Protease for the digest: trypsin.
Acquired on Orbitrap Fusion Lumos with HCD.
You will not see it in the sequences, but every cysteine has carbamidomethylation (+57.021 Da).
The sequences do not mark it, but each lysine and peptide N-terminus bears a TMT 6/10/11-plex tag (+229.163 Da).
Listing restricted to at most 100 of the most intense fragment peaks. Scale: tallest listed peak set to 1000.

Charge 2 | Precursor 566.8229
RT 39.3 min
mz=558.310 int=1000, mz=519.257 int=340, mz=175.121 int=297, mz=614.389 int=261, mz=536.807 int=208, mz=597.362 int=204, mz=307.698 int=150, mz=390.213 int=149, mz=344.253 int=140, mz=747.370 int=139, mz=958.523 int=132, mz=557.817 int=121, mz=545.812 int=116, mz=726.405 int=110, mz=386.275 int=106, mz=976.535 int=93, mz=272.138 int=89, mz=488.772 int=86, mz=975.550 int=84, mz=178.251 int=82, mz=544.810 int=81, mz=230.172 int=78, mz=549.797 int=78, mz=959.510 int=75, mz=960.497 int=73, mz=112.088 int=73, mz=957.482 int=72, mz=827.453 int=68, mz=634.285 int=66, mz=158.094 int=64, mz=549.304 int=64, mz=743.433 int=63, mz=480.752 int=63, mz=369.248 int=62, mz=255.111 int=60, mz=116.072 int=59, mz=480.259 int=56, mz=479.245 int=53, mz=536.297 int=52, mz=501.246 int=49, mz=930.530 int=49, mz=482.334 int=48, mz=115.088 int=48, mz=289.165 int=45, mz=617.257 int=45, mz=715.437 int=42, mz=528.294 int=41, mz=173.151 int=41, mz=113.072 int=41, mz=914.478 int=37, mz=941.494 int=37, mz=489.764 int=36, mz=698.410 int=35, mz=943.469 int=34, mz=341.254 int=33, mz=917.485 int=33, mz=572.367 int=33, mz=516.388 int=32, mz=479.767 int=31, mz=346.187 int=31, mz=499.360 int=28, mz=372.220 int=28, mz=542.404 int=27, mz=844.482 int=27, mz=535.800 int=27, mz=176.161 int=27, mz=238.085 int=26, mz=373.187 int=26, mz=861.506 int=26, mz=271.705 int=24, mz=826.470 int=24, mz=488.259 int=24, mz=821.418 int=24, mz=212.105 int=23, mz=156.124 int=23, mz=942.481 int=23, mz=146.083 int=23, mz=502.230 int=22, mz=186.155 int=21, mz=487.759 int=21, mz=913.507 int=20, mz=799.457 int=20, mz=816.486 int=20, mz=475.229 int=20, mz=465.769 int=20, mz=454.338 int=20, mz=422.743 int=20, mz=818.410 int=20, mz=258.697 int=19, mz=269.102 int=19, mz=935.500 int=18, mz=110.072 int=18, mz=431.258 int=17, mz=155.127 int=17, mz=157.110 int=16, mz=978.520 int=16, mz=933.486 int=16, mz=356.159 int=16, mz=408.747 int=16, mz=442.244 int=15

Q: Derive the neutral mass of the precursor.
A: From (m/z − 1.00728) × 2 we get 1131.631 Da.

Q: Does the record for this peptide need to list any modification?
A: Negative.

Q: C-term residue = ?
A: R, arginine.

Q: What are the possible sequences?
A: RIDETNR
Certainty: near certain, 99%

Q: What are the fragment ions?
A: imm R-NH3 at 112.088; y1-H2O+ at 157.110; y1-NH3+ at 158.094; y1+ at 175.121; tag ion at 230.172; y2-NH3+ at 272.138; y2+ at 289.165; b4++ at 372.220; y3-NH3+ at 373.187; b1+ at 386.275; y3+ at 390.213; b5++ at 422.743; b6++ at 479.767; b2-NH3+ at 482.334; b2+ at 499.360; y4-H2O+ at 501.246; y4-NH3+ at 502.230; y4+ at 519.257; precursor-H2O++ at 557.817; precursor-NH3++ at 558.310; b3-NH3+ at 597.362; b3+ at 614.389; y5-NH3+ at 617.257; y5+ at 634.285; a4+ at 715.437; b4-NH3+ at 726.405; b4+ at 743.433; y6+ at 747.370; a5+ at 816.486; b5-H2O+ at 826.470; b5-NH3+ at 827.453; b5+ at 844.482; a6+ at 930.530; b6-NH3+ at 941.494; b6+ at 958.523

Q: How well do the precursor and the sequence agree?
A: Computed m/z 566.8172, giving +10.0 ppm error.